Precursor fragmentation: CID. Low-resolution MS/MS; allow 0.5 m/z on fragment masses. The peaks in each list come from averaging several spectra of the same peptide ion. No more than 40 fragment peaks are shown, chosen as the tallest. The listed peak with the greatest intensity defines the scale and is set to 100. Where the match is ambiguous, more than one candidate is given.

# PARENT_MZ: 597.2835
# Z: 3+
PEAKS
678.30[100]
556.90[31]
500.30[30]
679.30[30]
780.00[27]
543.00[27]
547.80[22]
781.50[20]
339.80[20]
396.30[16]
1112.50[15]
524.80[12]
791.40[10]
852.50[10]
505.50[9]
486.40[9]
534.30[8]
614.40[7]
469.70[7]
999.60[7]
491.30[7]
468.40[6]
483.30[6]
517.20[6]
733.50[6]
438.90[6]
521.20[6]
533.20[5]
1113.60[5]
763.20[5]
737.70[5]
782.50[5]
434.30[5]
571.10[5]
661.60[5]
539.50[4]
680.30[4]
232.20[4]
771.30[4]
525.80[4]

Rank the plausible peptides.
FTQHGPLAM[Oxidation]LPM[Oxidation]SDGR [secure, 99%]

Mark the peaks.
678.30 (y6) | 556.90 (b10^2+) | 500.30 (b9^2+) | 679.30 (y6 isotope) | 780.00 (b14^2+) | 547.80 (b10-18^2+) | 781.50 (b7) | 339.80 (y6^2+) | 396.30 (y7^2+) | 1112.50 (b10) | 791.40 (y7) | 852.50 (b8) | 505.50 (y9^2+) | 469.70 (y8^2+) | 999.60 (b9) | 491.30 (b9-18^2+) | 1113.60 (b10 isotope) | 782.50 (b7 isotope) | 434.30 (y4) | 232.20 (y2)

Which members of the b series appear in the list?
b7, b8, b9, b10 and b14.

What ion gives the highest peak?
Peak at m/z 678.30, assigned y6: the last 6 residues (PMSDGR), charge 1+.